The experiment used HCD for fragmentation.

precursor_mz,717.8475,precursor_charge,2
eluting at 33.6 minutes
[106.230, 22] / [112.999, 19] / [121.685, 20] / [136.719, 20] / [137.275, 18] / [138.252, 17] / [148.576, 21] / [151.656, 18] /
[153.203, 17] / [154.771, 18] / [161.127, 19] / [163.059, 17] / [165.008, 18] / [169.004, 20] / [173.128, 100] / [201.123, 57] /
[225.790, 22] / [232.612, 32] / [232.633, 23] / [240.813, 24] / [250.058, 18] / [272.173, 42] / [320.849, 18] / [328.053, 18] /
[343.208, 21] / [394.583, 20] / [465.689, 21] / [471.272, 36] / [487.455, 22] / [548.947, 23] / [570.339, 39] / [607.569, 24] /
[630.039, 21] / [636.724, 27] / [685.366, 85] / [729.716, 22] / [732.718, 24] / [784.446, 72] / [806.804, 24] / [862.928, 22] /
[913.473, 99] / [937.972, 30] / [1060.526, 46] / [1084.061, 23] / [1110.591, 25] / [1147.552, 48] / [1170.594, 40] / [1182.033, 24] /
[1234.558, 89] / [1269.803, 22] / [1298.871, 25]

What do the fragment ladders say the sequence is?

The uncharged mass of the precursor at m/z 717.8475 (2+) is 1433.680 Da.

For the y series, read from the C-terminus and start from water plus a proton (19.018):
y2 272.173: +253.155 = possibly P + R (order not shown)
y3 343.208: +71.035 = A
y4 471.272: +128.064 = Q
y5 570.339: +99.067 = V
y6 685.366: +115.027 = D
y7 784.446: +99.080 = V
y8 913.473: +129.027 = E
y9 1060.526: +147.053 = M(+15.99)
y10 1147.552: +87.026 = S
From the final y ion to the whole peptide (MH+): 287.14 = possibly M + R, or T + W (order not shown)

The steps fix <287.14>SM(+15.99)EVDVQA<253.155>, where a mass stands for residues that they leave open.

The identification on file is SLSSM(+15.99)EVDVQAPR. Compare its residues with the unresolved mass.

SLS weighs 287.148, for the gap of 287.14.
PR weighs 253.154, for the gap of 253.155.
Total: 1433.682 Da calculated, 1433.680 Da from the precursor.

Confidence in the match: high, 99%
Labelled peaks:
| m/z | ion |
|---|---|
| 173.128 | a_2 |
| 913.473 | y_8 |
| 1234.558 | y_11 |
| 685.366 | y_6 |
| 784.446 | y_7 |
| 201.123 | b_2 |
| 1147.552 | y_10 |
| 1060.526 | y_9 |
| 272.173 | y_2 |
| 570.339 | y_5 |
| 471.272 | y_4 |
| 343.208 | y_3 |